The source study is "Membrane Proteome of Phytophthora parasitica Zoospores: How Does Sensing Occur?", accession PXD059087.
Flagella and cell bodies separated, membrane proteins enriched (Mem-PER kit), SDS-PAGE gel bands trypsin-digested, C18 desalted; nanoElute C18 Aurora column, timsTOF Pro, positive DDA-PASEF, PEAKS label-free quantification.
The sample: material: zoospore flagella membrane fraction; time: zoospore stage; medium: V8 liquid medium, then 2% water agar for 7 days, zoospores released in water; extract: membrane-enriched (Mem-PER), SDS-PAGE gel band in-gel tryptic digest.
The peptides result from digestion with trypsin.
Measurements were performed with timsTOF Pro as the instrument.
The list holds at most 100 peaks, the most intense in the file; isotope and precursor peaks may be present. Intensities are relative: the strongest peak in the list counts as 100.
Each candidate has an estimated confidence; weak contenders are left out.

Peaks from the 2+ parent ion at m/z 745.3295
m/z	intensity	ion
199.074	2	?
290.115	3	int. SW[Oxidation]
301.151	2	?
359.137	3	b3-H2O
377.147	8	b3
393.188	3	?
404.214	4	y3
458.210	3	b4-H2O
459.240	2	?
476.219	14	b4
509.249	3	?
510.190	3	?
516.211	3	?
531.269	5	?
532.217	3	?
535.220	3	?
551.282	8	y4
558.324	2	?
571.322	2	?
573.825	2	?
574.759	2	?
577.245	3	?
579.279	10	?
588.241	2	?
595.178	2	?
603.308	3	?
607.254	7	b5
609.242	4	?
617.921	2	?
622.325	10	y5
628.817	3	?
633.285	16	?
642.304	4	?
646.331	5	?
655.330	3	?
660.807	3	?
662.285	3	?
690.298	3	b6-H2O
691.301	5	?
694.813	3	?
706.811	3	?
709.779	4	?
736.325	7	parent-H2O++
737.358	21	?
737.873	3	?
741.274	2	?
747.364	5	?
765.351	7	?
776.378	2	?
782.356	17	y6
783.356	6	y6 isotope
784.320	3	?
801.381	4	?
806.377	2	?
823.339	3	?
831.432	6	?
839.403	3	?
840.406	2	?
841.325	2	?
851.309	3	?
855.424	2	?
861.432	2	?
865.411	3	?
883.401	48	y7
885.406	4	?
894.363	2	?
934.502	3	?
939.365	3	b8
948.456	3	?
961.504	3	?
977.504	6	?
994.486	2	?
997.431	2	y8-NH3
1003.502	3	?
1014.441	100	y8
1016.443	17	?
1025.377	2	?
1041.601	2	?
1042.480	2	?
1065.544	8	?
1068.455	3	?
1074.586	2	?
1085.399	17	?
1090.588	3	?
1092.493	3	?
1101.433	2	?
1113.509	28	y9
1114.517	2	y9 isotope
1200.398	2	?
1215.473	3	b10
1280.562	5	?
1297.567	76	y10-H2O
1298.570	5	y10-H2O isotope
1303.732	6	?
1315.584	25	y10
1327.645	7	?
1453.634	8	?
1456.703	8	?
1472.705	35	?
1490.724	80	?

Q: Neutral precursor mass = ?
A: The calculation (m/z − 1.00728) × 2 returns 1488.644 Da.

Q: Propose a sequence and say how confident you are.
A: SSW[Oxidation]VMTC[Carbamidomethyl]AFEQK
Reliability: 0.99